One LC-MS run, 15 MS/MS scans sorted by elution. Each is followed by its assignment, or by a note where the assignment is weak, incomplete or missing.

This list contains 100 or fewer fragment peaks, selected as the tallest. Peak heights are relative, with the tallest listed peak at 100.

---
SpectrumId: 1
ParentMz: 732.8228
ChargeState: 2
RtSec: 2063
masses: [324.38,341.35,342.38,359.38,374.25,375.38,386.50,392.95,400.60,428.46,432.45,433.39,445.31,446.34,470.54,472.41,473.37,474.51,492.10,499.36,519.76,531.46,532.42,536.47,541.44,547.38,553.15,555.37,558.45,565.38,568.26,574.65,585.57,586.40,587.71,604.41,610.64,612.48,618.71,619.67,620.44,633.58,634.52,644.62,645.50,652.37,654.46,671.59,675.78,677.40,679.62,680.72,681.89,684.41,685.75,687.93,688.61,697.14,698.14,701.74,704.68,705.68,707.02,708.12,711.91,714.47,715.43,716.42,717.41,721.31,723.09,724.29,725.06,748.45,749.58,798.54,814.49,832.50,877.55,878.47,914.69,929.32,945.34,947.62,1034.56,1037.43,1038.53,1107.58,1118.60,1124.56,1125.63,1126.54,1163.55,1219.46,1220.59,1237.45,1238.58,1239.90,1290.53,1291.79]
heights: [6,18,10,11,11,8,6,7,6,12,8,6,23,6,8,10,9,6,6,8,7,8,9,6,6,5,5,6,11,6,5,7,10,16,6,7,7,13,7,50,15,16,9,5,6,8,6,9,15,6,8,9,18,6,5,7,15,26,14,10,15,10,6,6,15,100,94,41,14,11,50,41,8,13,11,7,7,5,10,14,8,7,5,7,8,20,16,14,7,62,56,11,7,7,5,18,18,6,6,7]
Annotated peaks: 633.58 y6, 748.45 y7, 877.55 y8, 1037.43 y9, 1124.56 y10, 1237.45 y11, 619.67 y11++, 341.35 b3, 428.46 b4, 832.50 b7, 1034.56 b9, 1290.53 b12, 1107.58 y10-NH3, 324.38 b3-NH3, 814.49 b7-H2O, 1038.53 y9 iso1, 1125.63 y10 iso1
Peptide call: NLLSC[+57.0215]EN[+0.9840]SDQGAR (confidence 0.70); alternatively NLLSC[+57.0215]ENSDQ[+0.9840]GAR (confidence 0.25)
The site of the modification is ambiguous.

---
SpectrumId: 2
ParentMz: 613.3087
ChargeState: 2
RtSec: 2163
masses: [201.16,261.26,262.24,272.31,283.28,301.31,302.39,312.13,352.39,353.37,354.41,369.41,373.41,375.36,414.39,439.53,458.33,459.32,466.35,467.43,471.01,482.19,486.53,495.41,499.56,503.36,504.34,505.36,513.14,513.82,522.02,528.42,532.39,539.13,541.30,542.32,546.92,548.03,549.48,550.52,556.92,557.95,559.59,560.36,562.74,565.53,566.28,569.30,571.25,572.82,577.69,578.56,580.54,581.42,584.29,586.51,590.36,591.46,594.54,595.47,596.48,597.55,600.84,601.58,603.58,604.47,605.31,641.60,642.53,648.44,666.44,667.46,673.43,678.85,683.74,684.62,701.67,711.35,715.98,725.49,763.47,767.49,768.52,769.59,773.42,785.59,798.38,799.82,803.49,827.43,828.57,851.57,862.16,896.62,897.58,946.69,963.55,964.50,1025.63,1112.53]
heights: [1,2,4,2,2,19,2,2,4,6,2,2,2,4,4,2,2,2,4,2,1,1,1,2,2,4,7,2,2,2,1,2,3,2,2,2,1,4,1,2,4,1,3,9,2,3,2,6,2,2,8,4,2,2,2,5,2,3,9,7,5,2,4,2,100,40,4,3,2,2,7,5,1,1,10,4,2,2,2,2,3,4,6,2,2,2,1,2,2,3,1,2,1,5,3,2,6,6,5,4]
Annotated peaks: 262.24 y2, 375.36 y3, 503.36 y4, 666.44 y5, 767.49 y6, 896.62 y7, 1025.63 y8, 1112.53 y9, 459.32 b4, 560.36 b5, 851.57 b7, 542.32 b5-H2O, 897.58 y7 iso1
Peptide call: ISEQ[+0.9840]TYQLSR (confidence 0.65); alternatively ISEQTYQ[+0.9840]LSR (confidence 0.30)
The site of the modification is ambiguous.

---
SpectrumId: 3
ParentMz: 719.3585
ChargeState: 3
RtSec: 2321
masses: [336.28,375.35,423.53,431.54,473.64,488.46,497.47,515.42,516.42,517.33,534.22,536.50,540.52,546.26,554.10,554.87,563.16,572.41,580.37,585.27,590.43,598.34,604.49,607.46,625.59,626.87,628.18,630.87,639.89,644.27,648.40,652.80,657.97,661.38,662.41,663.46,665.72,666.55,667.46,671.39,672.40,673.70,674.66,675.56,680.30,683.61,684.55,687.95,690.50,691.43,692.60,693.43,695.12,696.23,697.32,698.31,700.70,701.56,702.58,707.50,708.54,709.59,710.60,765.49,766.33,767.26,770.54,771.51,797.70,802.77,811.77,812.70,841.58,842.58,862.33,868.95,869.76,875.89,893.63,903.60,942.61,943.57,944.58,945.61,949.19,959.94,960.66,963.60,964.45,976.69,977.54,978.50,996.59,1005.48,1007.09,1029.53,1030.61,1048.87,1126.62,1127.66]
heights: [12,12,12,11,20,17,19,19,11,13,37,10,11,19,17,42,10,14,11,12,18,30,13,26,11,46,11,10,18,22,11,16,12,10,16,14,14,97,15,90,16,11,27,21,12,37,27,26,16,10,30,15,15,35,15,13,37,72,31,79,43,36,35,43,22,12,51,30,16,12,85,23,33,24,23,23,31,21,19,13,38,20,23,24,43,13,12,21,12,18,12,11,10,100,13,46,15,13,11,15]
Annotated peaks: 534.22 y4, 671.39 y5, 770.54 y6, 841.58 y7, 942.61 y8, 1029.53 y9, 515.42 y9++, 696.23 y12++, 765.49 b7, 963.60 b9, 1126.62 b10, 607.46 b11++, 657.97 b12++, 811.77 b15++, 517.33 y4-NH3, 690.50 b6-H2O, 945.61 b9-H2O, 672.40 y5 iso1, 766.33 b7 iso1, 771.51 y6 iso1, 943.57 y8 iso1, 964.45 b9 iso1, 1030.61 y9 iso1
Peptide call: RTYTSVGPTYSTAVHNC[+57.0215]LK isolated at M+1 (confidence 0.99)
Modified residues: carbamidomethylation on C17

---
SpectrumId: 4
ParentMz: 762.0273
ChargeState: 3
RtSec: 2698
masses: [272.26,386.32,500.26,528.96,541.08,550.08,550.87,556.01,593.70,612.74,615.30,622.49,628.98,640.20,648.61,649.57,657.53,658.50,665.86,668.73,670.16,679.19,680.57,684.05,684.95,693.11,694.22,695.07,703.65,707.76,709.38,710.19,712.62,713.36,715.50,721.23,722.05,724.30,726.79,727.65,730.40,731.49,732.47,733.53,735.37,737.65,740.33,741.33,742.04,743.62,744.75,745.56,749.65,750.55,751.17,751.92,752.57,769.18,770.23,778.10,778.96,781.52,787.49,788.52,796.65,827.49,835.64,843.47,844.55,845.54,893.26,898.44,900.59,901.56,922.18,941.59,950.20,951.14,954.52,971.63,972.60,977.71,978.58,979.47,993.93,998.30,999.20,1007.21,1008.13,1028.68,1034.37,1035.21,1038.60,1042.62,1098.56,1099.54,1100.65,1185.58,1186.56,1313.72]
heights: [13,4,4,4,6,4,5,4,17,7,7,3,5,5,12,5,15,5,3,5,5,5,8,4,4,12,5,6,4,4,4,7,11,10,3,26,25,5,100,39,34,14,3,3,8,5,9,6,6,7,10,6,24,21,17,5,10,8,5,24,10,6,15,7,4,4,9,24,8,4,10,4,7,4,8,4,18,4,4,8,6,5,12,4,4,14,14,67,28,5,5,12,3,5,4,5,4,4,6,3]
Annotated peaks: 272.26 y2, 386.32 y3, 500.26 y4, 615.30 y5, 730.40 y6, 843.47 y7, 971.63 y8, 1042.62 y9, 1099.54 y10, 1186.56 y11, 898.44 b7, 1098.56 b9, 1185.58 b10, 1313.72 b12, 657.53 b12++, 721.23 b13++, 778.10 b14++, 835.64 b15++, 893.26 b16++, 950.20 b17++, 1007.21 b18++, 713.36 y6-NH3, 648.61 b12-H2O++, 712.62 b13-H2O++, 998.30 b18-H2O++, 593.70 b10++ or y11++, 731.49 y6 iso1, 844.55 y7 iso1, 972.60 y8 iso1, 1100.65 y10 iso1
Peptide call: NLH[+57.0215]QSNFSLSGAQIDDNNPR (confidence 0.65)

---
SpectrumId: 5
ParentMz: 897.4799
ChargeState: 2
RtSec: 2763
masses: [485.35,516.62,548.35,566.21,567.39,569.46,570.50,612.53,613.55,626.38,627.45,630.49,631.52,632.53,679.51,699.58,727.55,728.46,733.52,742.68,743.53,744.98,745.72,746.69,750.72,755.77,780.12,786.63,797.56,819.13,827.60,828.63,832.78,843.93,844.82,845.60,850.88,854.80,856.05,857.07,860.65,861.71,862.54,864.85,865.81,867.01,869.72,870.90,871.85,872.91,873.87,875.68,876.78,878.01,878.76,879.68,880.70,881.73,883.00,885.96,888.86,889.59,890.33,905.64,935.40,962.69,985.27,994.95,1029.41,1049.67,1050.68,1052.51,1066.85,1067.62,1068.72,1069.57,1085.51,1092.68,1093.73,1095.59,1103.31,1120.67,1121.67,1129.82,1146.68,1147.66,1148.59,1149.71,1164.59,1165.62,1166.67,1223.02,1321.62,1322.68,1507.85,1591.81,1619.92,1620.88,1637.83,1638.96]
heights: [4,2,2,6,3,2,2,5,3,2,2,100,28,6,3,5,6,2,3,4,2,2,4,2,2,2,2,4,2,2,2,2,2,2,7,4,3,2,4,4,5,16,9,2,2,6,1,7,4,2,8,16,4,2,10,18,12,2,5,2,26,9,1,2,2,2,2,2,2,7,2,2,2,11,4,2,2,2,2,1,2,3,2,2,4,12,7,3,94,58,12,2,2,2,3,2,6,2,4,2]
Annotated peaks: 630.49 y6, 889.59 y9, 905.64 b8, 1049.67 b10, 1164.59 b11, 612.53 y6-H2O, 727.55 y7-H2O, 1146.68 b11-H2O, 1147.66 b11-NH3, 888.86 precursor-H2O++, 631.52 y6 iso1, 1050.68 b10 iso1, 1148.59 b11-NH3 iso1, 1165.62 b11 iso1
Peptide call: RVTVNTAYGSN[+0.9840]GVSVLR (confidence 0.99)
Modified residues: deamidation on N11

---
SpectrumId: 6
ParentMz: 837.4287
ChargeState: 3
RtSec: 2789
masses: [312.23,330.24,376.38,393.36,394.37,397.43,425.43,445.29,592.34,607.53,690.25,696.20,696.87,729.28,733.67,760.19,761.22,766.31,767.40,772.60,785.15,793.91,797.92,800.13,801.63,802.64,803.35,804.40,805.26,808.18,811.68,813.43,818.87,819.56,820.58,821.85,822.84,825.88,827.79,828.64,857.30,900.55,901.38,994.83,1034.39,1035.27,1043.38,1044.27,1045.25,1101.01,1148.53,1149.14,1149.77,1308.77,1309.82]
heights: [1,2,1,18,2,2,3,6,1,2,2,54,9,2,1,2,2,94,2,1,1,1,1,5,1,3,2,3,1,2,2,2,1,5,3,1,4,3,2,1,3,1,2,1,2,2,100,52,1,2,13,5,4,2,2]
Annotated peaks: 445.29 y8++, 857.30 y15++, 1043.38 y19++, 696.20 y19+++, 1148.53 y21++, 766.31 y21+++, 425.43 b4, 811.68 b15++, 802.64 b15-H2O++
Peptide call: LTPIPSTSPN[+0.9840]LQAYHQGNTQVSR (confidence 0.35); alternatively LTPIPSTSPNLQ[+0.9840]AYHQGNTQVSR (confidence 0.20); alternatively LTPIPSTSPNLQAYHQGNTQVSR isolated at M+1 (confidence 0.10); alternatively LTPIPSTSPNLQAYHQ[+0.9840]GNTQVSR (confidence 0.05)

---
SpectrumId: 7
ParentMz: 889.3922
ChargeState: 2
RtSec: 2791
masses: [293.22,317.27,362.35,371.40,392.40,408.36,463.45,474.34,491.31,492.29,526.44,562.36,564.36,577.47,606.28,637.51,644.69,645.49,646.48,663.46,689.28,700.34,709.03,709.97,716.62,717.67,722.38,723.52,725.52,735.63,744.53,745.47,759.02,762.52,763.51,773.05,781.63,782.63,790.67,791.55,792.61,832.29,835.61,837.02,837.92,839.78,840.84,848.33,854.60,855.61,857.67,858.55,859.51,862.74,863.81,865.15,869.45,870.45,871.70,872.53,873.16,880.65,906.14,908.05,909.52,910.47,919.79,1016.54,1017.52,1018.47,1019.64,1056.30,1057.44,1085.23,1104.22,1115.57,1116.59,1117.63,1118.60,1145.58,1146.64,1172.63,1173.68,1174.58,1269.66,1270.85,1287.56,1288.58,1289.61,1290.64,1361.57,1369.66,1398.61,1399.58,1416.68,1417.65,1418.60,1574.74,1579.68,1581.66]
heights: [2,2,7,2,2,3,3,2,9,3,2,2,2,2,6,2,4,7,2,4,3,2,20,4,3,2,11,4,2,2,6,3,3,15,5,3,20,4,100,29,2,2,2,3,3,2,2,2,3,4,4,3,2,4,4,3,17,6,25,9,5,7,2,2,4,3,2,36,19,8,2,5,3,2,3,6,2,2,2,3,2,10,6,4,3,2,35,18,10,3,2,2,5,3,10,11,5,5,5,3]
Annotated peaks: 562.36 y6, 722.38 y7, 869.45 y8, 1016.54 y9, 1115.57 y10, 1172.63 y11, 1287.56 y12, 709.03 y13++, 1579.68 y14, 790.67 y14++, 606.28 b5, 663.46 b6, 762.52 b7, 909.52 b8, 1574.74 b14, 781.63 y14-H2O++, 645.49 b6-H2O, 744.53 b7-H2O, 491.31 y5 or b4, 1416.68 y13 or b12, 723.52 y7 iso1, 763.51 b7 iso1, 870.45 y8 iso1, 1017.52 y9 iso1, 1116.59 y10 iso1, 1173.68 y11 iso1, 1288.58 y12 iso1
Peptide call: VVYEN[+0.9840]GVFM[+15.9949]C[+57.0215]AEGTGK (confidence 0.85)
Modified residues: deamidation on N5, oxidation on M9 and carbamidomethylation on C10

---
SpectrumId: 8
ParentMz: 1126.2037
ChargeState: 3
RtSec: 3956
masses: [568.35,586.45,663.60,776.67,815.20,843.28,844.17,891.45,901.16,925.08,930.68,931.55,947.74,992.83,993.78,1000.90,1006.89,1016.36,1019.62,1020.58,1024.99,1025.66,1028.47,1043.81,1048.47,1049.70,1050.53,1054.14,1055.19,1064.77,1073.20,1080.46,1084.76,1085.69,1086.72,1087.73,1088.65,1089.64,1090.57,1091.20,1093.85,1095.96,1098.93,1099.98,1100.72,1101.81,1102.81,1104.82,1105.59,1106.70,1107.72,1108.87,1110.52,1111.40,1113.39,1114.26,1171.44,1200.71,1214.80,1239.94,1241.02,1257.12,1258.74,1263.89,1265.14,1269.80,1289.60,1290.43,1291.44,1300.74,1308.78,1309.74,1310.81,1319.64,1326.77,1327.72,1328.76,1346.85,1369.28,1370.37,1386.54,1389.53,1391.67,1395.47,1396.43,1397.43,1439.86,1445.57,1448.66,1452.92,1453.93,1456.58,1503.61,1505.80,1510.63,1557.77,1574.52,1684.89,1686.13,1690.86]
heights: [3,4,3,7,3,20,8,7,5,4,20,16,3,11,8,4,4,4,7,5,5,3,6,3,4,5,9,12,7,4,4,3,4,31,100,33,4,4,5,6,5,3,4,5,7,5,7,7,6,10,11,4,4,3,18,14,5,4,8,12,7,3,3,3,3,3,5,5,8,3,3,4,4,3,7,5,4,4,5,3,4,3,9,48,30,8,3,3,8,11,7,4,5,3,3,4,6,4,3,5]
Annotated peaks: 1107.72 y10, 1456.58 y13, 843.28 y15++, 992.83 y18++, 1050.53 y19++, 1239.94 y22++, 1395.47 y25++, 1452.92 y26++, 1391.67 b12, 1690.86 b15, 1108.87 y10 iso1
Peptide call: EVELDPDVHLEDIADKTEGYSGADITN[+0.9840]IC[+57.0215]R isolated at M+1 (confidence 0.50); alternatively EVELDPDVHLEDIADKTEGYSGADITNIC[+57.0215]R isolated at M+2 (confidence 0.40)
Deamidation and a 13C precursor both add about 1 Da.

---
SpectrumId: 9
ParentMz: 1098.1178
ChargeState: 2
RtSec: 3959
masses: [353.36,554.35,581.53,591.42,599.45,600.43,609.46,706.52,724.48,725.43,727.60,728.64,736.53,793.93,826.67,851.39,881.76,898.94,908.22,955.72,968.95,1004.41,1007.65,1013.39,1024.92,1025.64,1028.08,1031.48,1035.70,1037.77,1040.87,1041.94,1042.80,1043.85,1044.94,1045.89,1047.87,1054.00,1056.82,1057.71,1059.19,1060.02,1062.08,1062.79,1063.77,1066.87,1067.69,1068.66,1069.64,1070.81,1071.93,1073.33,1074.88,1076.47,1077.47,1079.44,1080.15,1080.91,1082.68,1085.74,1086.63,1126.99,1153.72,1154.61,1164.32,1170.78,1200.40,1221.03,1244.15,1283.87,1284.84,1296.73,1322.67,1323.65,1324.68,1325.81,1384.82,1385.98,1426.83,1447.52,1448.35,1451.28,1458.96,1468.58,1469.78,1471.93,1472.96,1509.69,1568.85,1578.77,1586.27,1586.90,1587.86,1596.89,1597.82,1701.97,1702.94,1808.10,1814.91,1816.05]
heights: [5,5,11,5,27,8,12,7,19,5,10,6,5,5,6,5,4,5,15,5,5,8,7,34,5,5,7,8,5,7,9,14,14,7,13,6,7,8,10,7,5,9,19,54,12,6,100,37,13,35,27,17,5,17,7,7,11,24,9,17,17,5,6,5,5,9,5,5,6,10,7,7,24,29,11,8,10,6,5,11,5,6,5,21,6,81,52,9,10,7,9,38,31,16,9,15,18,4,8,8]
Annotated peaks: 599.45 y5, 727.60 y6, 826.67 y7, 955.72 y8, 1170.78 y10, 1283.87 y11, 1384.82 y12, 1471.93 y13, 736.53 y13++, 1586.90 y14, 793.93 y14++, 1701.97 y15, 908.22 y16++, 1013.39 y18++, 1041.94 y19++, 609.46 b6, 724.48 b7, 1596.89 b15, 591.42 b6-H2O, 706.52 b7-H2O, 1007.65 b10-H2O, 353.36 a4, 581.53 a6 or y5-H2O, 1568.85 y14-H2O or a15, 600.43 y5 iso1, 725.43 b7 iso1, 1284.84 y11 iso1, 1385.98 y12 iso1, 1472.96 y13 iso1, 1587.86 y14 iso1, 1597.82 b15 iso1, 1702.94 y15 iso1
Peptide call: IGPILDN[+0.9840]STLQSEVKPILEK (confidence 0.99)
Modified residues: deamidation on N7

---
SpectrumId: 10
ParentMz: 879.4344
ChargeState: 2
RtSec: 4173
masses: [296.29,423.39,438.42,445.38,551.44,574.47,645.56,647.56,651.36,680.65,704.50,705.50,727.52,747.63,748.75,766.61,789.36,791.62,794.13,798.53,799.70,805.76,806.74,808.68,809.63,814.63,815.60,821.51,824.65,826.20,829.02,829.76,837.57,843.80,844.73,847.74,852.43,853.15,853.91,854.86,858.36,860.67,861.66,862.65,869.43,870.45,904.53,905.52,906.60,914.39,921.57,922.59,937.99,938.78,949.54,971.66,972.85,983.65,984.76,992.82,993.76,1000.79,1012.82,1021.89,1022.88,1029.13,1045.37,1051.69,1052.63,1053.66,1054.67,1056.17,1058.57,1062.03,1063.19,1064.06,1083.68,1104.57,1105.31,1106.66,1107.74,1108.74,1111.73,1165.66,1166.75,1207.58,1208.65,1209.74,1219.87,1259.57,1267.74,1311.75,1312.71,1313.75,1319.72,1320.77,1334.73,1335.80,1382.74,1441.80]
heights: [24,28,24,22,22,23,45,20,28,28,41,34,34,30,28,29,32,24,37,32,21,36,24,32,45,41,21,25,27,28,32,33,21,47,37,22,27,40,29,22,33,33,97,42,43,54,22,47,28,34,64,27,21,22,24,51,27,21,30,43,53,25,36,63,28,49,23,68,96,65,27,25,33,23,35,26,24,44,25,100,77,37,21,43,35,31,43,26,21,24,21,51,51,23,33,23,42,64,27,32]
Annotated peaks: 438.42 y3, 551.44 y4, 680.65 y5, 808.68 y6, 921.57 y7, 992.82 y8, 1106.66 y9, 1219.87 y10, 1334.73 y11, 423.39 b3, 651.36 b5, 949.54 b8, 1319.72 b11, 904.53 y7-NH3, 296.29 a2, 922.59 y7 iso1, 1107.74 y9 iso1, 1320.77 b11 iso1
Peptide call: C[+57.0215]YVDINALQELYQK isolated at M+1 (confidence 0.99)
Modified residues: carbamidomethylation on C1

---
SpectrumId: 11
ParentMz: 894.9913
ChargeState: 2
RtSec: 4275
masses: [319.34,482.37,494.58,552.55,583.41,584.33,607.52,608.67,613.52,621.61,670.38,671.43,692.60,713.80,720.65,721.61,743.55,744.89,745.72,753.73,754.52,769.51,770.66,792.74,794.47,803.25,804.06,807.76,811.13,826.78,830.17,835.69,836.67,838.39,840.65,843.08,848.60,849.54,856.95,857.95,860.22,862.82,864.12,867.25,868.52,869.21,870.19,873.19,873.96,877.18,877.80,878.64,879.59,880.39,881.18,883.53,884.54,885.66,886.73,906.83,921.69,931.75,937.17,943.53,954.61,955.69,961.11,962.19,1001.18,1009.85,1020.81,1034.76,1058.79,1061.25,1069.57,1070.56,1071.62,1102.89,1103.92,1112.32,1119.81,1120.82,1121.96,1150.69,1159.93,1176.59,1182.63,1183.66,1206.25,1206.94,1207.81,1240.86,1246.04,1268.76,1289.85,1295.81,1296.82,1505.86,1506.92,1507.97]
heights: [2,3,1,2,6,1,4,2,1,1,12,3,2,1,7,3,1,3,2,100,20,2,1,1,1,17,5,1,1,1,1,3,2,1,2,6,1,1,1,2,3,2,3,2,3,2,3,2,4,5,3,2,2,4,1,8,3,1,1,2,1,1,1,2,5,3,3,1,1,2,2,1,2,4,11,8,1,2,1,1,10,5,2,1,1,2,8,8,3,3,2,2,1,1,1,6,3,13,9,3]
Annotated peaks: 482.37 y3, 583.41 y4, 670.38 y5, 883.53 y7, 954.61 y8, 1069.57 y9, 1182.63 y10, 1295.81 y11, 1505.86 y13, 753.73 y13++, 803.25 y14++, 607.52 b6, 720.65 b7, 835.69 b8, 1119.81 b11, 1206.94 b12, 584.33 y4 iso1, 608.67 b6 iso1, 671.43 y5 iso1, 721.61 b7 iso1, 836.67 b8 iso1, 884.54 y7 iso1, 955.69 y8 iso1, 1070.56 y9 iso1, 1120.82 b11 iso1, 1207.81 b12 iso1, 1296.82 y11 iso1, 1506.92 y13 iso1
Peptide call: AIVPILLDANVSTYD[+57.0215]K (confidence 0.70)

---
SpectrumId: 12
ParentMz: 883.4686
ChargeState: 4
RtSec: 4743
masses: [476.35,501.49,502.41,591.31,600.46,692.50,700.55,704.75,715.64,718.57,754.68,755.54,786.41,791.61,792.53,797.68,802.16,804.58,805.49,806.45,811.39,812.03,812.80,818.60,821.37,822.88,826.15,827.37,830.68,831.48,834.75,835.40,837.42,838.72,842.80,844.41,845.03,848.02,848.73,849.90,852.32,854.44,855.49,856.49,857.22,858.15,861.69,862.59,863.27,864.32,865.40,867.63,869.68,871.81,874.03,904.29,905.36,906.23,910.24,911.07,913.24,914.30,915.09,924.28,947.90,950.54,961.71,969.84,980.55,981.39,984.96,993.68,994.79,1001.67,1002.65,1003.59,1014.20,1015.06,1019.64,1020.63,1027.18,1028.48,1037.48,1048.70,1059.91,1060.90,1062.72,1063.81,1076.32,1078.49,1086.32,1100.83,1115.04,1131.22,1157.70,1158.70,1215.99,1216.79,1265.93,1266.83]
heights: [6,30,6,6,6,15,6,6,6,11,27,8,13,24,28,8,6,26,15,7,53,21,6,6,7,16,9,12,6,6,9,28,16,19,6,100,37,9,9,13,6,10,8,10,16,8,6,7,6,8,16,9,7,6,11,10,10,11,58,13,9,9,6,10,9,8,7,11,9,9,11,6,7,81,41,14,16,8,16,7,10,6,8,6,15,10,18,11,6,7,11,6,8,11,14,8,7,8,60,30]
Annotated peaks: no ion series assigned
Peptide call: no reliable match

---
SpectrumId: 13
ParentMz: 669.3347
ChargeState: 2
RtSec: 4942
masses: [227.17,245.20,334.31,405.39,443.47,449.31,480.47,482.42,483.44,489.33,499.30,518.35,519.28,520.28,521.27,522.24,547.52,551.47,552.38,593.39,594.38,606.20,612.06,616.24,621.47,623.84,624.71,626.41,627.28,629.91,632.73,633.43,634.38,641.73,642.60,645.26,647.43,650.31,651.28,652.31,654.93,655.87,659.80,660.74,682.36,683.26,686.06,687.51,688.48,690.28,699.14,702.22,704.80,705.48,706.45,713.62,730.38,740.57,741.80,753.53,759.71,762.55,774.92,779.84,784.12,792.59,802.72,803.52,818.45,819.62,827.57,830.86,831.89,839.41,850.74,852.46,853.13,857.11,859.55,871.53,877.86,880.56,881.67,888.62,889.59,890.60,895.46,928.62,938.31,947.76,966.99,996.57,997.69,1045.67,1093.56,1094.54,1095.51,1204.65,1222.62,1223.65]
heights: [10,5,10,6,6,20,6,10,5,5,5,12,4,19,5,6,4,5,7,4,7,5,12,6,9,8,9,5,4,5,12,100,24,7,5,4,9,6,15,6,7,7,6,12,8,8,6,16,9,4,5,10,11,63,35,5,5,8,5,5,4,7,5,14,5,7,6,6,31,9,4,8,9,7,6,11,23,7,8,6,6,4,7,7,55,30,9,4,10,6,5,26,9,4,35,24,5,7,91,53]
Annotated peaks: 245.20 y2, 449.31 y4, 520.28 y5, 633.43 y6, 895.46 y8, 996.57 y9, 443.47 b4, 705.48 b6, 818.45 b7, 889.59 b8, 1093.56 b10, 1222.62 b11, 227.17 y2-H2O, 762.55 y7-H2O, 687.51 b6-H2O, 871.53 b8-H2O, 928.62 b9-H2O, 1204.65 b11-H2O, 660.74 precursor-H2O++, 521.27 y5 iso1, 634.38 y6 iso1, 706.45 b6 iso1, 819.62 b7 iso1, 890.60 b8 iso1, 997.69 y9 iso1, 1094.54 b10 iso1, 1223.65 b11 iso1
Peptide call: EIVTN[+0.9840]FLAGFEP (confidence 0.95)
Modified residues: deamidation on N5

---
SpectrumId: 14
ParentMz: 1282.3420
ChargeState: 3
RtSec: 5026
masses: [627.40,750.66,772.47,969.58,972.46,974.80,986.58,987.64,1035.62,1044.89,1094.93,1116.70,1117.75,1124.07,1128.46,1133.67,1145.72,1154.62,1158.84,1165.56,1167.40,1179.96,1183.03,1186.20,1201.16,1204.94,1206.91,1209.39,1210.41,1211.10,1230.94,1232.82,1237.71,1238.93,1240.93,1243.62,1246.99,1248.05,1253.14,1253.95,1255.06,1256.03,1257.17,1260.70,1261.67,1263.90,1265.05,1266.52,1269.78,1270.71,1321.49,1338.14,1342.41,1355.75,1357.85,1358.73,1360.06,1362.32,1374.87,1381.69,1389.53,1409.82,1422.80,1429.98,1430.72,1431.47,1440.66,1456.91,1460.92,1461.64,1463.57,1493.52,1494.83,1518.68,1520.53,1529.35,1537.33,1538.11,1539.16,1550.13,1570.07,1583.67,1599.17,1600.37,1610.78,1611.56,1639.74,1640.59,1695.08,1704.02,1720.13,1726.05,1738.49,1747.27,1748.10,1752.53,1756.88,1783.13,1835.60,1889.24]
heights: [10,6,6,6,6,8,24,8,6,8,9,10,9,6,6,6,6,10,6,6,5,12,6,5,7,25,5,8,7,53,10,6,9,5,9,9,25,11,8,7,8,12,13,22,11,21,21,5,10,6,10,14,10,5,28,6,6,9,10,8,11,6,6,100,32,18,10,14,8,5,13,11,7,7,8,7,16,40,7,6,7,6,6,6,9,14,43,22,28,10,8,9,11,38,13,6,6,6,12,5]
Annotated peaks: 627.40 y5, 1116.70 y9, 1357.85 y12, 1456.91 y13, 1570.07 y14, 1726.05 y16, 1783.13 y17, 1044.89 y20++, 1230.94 y24++, 1338.14 y26++, 1381.69 y27++, 1429.98 y28++, 1537.33 y30++, 1610.78 y31++, 1639.74 y32++, 1747.27 y34++, 1211.10 y35+++, 986.58 b9, 1756.88 b17, 1835.60 b36++, 969.58 b9-NH3, 1263.90 b26-H2O++, 987.64 b9 iso1, 1358.73 y12 iso1
Peptide call: TLHSQGFSQPSLTTLSAFSAGGVLVGALC[+57.0215]NSKPELLR isolated at M+1 (confidence 0.95)
Modified residues: carbamidomethylation on C29

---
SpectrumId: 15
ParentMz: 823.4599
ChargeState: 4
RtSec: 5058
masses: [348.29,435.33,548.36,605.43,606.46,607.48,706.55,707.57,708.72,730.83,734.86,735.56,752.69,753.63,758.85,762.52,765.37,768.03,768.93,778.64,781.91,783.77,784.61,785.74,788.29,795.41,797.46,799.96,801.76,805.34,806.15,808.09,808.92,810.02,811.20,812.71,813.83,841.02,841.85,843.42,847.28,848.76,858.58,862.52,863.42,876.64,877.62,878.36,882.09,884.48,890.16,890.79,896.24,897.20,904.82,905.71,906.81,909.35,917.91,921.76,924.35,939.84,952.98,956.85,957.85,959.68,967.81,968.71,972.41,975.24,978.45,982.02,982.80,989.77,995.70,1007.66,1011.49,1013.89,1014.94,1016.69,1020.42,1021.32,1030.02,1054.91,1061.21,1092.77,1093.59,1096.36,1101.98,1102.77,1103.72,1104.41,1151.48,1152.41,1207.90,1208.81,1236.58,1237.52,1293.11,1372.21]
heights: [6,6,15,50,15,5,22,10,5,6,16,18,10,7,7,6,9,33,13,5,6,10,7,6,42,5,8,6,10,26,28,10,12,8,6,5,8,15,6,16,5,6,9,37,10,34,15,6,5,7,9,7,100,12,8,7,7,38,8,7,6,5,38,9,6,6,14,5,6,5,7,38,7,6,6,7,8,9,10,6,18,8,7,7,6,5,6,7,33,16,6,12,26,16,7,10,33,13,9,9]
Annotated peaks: 348.29 y4, 435.33 y5, 548.36 y6, 605.43 y7, 706.55 y8, 876.64 y10, 989.77 y11, 890.16 y26+++, 752.69 b7, 1101.98 b20++, 1236.58 b23++, 1372.21 b26++, 858.58 y10-H2O, 735.56 b7-NH3, 707.57 y8 iso1, 877.62 y10 iso1
Peptide call: ILGNLLQPPN[+0.9840]ERPELPSGLYVLGLTGISGSGK (confidence 0.55); alternatively ILGN[+0.9840]LLQPPNERPELPSGLYVLGLTGISGSGK (confidence 0.15); alternatively ILGNLLQ[+0.9840]PPNERPELPSGLYVLGLTGISGSGK (confidence 0.10); alternatively ILGNLLQPPNERPELPSGLYVLGLTGISGSGK isolated at M+1 (confidence 0.05)
Deamidation and a 13C precursor both add about 1 Da.

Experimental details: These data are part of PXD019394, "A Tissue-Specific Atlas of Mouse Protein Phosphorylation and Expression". organism=Mus musculus. Tissue protein extracts separated by SDS-PAGE (65 µg), gel slices digested in-gel with trypsin; phosphopeptides enriched by SCX fractionation and IMAC; LC-MS/MS on LTQ-Velos-Orbitrap. Recorded for this sample: run type: fraction series; material: brain; extract: whole proteome, in-gel tryptic digest; fraction: 7. Digestion of the proteins employed trypsin. The fragments were produced by CID. Fragment tolerance: 0.5 m/z.